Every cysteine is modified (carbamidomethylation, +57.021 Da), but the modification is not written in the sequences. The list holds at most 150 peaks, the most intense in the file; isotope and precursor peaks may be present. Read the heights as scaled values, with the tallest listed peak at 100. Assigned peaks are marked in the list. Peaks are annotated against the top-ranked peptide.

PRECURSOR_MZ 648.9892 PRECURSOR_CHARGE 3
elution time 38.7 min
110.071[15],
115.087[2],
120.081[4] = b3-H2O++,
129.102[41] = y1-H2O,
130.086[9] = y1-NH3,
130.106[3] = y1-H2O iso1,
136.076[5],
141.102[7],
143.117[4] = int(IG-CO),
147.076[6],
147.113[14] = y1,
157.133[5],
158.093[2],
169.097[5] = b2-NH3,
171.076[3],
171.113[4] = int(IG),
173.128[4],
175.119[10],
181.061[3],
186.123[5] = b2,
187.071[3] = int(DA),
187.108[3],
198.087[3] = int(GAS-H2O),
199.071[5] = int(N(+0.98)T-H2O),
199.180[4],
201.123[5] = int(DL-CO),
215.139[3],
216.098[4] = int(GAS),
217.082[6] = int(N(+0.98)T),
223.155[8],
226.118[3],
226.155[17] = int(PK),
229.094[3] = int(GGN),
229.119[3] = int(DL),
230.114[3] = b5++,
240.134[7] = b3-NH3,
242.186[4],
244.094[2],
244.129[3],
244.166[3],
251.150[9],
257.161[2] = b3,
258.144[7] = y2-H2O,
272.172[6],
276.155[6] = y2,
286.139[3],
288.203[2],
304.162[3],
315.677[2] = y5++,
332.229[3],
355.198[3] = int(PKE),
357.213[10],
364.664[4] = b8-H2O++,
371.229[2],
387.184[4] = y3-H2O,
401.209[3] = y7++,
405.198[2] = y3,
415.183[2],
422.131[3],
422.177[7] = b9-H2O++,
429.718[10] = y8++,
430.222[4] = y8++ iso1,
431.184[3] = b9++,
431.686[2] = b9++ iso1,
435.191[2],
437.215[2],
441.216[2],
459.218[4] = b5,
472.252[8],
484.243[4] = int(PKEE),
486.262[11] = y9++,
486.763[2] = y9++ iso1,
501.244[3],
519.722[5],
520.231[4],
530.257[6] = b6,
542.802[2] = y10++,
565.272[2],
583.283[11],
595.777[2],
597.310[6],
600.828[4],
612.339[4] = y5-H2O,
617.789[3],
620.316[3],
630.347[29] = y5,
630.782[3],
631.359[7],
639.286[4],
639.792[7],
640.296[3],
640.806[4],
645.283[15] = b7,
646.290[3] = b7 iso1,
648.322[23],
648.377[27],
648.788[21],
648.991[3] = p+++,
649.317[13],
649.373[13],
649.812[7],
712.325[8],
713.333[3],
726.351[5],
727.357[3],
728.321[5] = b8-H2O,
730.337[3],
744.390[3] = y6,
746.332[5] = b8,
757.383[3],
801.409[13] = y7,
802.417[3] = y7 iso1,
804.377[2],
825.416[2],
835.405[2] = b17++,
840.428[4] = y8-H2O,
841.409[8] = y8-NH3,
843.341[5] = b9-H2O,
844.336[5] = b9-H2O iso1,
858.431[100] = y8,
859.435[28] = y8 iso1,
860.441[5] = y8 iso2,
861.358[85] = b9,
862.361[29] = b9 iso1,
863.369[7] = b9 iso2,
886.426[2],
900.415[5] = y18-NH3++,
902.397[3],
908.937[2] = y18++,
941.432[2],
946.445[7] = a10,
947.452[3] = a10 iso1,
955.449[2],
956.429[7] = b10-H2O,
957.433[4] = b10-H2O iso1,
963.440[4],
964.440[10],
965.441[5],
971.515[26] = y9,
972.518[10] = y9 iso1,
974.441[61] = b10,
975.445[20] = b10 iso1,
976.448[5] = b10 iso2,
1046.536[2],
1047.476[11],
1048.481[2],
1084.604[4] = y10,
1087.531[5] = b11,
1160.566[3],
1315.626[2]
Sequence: KGASDAN(+0.98)TDLIGGNPKEEK (confidence 99%)
Modified residues: deamidation on N7 | Backbone bonds with an ion: 16 of 18 | Species: Bos taurus | Measured neutral mass: 1943.946 Da | Residues the ladder does not order: S4-D5, P15-K16

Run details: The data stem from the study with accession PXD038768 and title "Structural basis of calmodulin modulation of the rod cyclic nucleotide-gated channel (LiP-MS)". organism=Bos taurus. Conditions of this sample: material: rod outer segment membranes. Protein cleavage by trypsin. Acquisition details: instrument Orbitrap Exploris 480, fragmentation HCD.